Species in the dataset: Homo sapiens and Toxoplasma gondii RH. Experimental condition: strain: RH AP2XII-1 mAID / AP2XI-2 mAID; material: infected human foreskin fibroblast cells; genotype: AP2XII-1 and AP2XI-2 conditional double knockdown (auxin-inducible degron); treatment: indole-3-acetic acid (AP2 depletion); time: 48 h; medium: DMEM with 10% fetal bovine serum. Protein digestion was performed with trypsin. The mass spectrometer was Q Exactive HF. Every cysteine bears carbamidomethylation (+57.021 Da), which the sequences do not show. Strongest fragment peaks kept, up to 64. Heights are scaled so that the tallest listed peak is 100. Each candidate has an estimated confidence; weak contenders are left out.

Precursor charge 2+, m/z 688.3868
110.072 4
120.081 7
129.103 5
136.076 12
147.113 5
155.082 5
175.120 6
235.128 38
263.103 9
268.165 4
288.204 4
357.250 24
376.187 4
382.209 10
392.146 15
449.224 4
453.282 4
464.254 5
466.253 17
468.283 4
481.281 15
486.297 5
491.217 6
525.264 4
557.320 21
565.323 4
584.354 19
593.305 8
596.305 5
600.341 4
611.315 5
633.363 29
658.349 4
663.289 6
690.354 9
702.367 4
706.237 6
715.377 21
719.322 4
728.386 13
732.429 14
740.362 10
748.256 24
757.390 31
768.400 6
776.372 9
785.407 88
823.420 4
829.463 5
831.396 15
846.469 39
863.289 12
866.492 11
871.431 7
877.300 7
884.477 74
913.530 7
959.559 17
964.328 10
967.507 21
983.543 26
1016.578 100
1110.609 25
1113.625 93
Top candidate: YVPGLNVFEPIK (0.99)
Modified residues: none
Elemental formula: C67H102N14O17
Precursor error: +3.1 ppm
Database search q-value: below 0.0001
Source protein: Kelch motif domain-containing protein (BN1205_045600, A0A125YTK6)
Location: 169-180
Species: Toxoplasma gondii
Order not fixed by the main ion series: Y1-V2, P10-I11
What each peak is: 1016.578 = y9; 1113.625 = y10; 846.469 = y7; 633.363 = y5; 357.250 = y3; 557.320 = y10++; 959.559 = y8; 481.281 = internal-PGLNV; 732.429 = y6; 136.076 = immonium Y; 382.209 = internal-PGLN; 120.081 = immonium F; 486.297 = y4; 129.103 = y1-H2O; 147.113 = y1; 376.187 = internal-VFE; 268.165 = internal-PGL; 468.283 = y4-H2O